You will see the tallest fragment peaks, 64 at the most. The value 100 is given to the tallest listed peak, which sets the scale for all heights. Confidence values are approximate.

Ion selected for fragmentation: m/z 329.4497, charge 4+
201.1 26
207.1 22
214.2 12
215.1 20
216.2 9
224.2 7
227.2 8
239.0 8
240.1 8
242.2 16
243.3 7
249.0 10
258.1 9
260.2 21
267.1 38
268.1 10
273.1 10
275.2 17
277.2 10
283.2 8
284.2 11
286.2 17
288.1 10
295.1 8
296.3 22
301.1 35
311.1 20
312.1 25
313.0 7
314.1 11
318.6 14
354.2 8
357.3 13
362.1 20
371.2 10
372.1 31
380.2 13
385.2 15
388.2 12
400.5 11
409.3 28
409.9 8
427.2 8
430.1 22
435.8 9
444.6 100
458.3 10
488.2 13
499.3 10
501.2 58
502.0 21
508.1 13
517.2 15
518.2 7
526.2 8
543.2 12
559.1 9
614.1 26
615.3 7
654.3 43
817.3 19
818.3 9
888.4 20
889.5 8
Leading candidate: LSLIAYHELKK, probability 0.99
PTMs: none | Elemental formula: C62H103N15O16 | Monoisotopic mass: 1313.7707 Da | Precursor error: -0.8 ppm | Bond coverage: 8 of 10 | Protein: Peptidoglycan-N-acetylmuramic acid deacetylase PdaC (pdaC, O34798) | Species: Bacillus subtilis | Neutral mass: 1313.770 Da
Annotated peaks: 201.1 = b2; 258.1 = y2-NH3; 275.2 = y2; 286.2 = a3; 314.1 = b3; 371.2 = y3-NH3; 372.1 = y9^3; 388.2 = y3; 409.3 = y6^2 or b4-H2O; 427.2 = b4; 444.6 = y7^2; 501.2 = y8^2; 517.2 = y4; 654.3 = y5; 817.3 = y6; 818.3 = y6 isotope; 888.4 = y7; 889.5 = y7 isotope

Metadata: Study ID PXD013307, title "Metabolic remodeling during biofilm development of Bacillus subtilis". The sample material stems from Bacillus subtilis subsp. subtilis NCIB 3610 = ATCC 6051 = DSM 10. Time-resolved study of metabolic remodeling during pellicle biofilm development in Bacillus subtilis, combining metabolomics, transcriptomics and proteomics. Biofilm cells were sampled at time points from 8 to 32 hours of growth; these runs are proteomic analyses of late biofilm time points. Sample conditions: strain: NCIB 3610; material: pellicle biofilm cells; time: 28 h. The protease used was trypsin. Peptides were fragmented with HCD. Fragments were measured at unit resolution, so match them within 0.5 m/z.